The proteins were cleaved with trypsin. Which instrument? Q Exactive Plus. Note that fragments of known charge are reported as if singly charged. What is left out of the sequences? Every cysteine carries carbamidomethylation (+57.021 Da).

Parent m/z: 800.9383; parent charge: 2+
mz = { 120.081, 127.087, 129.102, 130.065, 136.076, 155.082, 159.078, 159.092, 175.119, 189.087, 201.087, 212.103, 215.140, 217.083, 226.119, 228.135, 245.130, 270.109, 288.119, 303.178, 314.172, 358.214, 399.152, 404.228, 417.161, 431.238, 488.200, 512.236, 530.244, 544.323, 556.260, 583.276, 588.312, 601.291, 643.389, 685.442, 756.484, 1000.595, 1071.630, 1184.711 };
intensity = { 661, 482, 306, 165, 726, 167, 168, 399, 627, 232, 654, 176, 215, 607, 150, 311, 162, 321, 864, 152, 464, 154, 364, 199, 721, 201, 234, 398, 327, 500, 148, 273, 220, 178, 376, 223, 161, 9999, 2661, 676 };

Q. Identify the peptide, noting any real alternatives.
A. SEAELAPFLVIQQR, 99%

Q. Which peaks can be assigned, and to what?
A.
120.081,F immonium
175.119,y1
189.087,a2
201.087,int(EA)
217.083,b2
245.130,int(PF)
270.109,b3-H2O
288.119,b3
303.178,y2
314.172,int(AEL)
358.214,int(PFL)
399.152,b4-H2O
417.161,b4
431.238,y3
512.236,b5-H2O
530.244,b5
544.323,y4
583.276,b6-H2O
601.291,b6
643.389,y5
756.484,y6
1000.595,y8
1071.630,y9
1184.711,y10

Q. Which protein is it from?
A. Transcriptional regulator (ALP65_03525, A0A069Q939), residues 103 to 116 (other genes whose proteins hold it: 1).

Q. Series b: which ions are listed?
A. b2, b3, b4, b5 and b6.